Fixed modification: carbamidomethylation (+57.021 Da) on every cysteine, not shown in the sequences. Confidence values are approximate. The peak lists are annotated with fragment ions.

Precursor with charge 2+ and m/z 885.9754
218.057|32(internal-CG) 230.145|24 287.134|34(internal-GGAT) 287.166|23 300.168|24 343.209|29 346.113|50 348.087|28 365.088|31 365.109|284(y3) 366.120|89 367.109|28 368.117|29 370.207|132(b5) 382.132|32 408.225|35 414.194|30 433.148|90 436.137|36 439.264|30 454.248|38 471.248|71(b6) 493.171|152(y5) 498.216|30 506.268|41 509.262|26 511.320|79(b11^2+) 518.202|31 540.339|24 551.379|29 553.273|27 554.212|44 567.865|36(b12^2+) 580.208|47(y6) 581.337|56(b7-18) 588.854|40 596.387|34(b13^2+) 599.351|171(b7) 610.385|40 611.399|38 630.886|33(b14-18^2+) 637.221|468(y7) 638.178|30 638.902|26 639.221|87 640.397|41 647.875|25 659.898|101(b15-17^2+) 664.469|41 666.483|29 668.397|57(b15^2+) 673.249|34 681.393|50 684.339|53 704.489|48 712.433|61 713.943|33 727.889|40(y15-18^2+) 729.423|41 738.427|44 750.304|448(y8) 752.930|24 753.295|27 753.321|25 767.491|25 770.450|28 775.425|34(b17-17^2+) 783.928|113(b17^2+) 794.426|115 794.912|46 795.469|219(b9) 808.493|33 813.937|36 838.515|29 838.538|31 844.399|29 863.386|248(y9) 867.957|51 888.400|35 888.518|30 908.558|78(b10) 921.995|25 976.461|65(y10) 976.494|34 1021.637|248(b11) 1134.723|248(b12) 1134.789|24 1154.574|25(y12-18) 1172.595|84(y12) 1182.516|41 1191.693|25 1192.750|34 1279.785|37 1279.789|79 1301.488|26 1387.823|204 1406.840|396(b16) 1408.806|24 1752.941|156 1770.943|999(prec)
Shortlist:
  ALGGATKPVLLLGSGACGE (confidence 99%)
Precursor mass error: +0.9 ppm
Matched intensity: 63%
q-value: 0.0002
Protein's organism: Caulobacter vibrioides
Precursor neutral mass: 1769.936 Da
Termini: one end was not made by the enzyme
Stretches of unproven order: A1-A5, P8-V9, G18-E19

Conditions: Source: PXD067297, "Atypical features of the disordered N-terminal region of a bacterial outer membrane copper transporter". Biological source: Caulobacter vibrioides NA1000. Sample details: strain: NA1000; medium: PYE. Digestion of the proteins employed trypsin. The data come from timsTOF Pro.